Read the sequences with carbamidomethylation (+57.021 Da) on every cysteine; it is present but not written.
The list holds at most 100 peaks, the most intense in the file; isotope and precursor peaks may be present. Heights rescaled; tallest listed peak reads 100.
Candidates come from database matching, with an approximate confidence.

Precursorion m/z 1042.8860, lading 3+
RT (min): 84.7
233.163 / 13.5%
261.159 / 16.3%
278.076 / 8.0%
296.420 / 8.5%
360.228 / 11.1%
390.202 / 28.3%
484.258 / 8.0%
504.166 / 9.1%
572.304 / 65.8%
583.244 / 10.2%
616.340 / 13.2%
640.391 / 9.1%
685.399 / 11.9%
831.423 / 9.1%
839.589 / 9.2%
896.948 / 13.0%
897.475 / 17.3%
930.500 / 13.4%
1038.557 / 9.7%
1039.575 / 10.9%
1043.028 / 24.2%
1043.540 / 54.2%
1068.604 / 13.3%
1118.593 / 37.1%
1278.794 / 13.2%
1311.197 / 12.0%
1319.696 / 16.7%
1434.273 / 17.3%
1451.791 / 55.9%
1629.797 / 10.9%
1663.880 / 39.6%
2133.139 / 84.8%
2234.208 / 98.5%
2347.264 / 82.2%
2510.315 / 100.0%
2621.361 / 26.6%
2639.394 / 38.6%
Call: FLEVQYLTGGLIEPDTPGRVPLDEALQR (90%)
Mods: none
Molecular formula: C141H224N36O44
Calculated mass: 3125.6397 Da
Bond coverage: 10 of 27
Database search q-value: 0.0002
Neutral mass: 3125.636 Da
Order taken from the database: F1-L2, L7-T8, G10-E13, P14-D15, T16-D23, E24-R28
Ion assignments: 233.163 is a2; 261.159 is b2; 390.202 is b3; 616.340 is y5; 1038.557 is y19++; 1311.197 is y24-NH3++; 1319.696 is y24++; 1451.791 is y13; 1663.880 is y15; 2133.139 is y20; 2347.264 is y22; 2510.315 is y23; 2621.361 is y24-NH3

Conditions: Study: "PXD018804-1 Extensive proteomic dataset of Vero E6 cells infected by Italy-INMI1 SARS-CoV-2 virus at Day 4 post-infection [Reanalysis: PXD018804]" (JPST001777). Recorded for this sample: organism: Chlorocebus sabaeus and SARS-CoV-2; strain: Vero E6 cells; virus isolate Italy-INMI1; material: cells; treatment: SARS-CoV-2 infection; dose: multiplicity of infection 0.01; time: 4 days post-infection. Protease: trypsin. MS/MS acquired on Q Exactive HF.